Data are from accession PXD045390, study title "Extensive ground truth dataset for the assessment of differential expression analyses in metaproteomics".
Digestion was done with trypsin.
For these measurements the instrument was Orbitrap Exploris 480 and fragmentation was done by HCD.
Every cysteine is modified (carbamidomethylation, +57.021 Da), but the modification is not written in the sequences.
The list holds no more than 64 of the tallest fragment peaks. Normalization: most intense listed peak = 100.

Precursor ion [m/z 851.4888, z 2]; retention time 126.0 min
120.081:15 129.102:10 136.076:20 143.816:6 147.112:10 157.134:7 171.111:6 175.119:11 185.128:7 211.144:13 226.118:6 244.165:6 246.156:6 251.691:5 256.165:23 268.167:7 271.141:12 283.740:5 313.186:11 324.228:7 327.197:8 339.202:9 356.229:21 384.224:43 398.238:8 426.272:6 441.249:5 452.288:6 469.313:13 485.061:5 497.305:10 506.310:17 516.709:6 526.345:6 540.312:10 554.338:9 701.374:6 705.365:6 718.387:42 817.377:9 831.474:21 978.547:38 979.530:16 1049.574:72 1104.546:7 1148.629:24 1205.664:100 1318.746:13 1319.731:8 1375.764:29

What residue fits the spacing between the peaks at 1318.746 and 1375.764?
The interval measures 57.018 and matches glycine (G), residue mass 57.021.

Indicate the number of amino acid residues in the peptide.
It contains 17 residues.

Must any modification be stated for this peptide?
No modifications to list.

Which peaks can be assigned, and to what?
1205.664 = y11, 1049.574 = y9, 384.224 = b5, 718.387 = y6, 978.547 = y8, 1375.764 = y13, 1148.629 = y10, 256.165 = b3, 356.229 = a5, 831.474 = y7, 506.310 = y4, 120.081 = imm(F), 469.313 = a6, 1318.746 = y12, 211.144 = int IP, 313.186 = int ALAG, 175.119 = y1, 497.305 = b6, 554.338 = b7, 327.197 = b4, 157.134 = int AL-CO, 185.128 = int AL, 171.111 = int GI, 701.374 = y6-NH3, 246.156 = y2

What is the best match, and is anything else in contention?
AALAGIGVAFIPDFIAR - firm

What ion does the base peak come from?
Ion: y11. m/z: 1205.664. Corresponds to the last 11 residues (GVAFIPDFIAR), charge 1+.

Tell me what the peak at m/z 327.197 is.
At m/z 327.197 the ion is b4, which denotes the first 4 residues (AALA), charge 1+.

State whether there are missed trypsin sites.
No, none.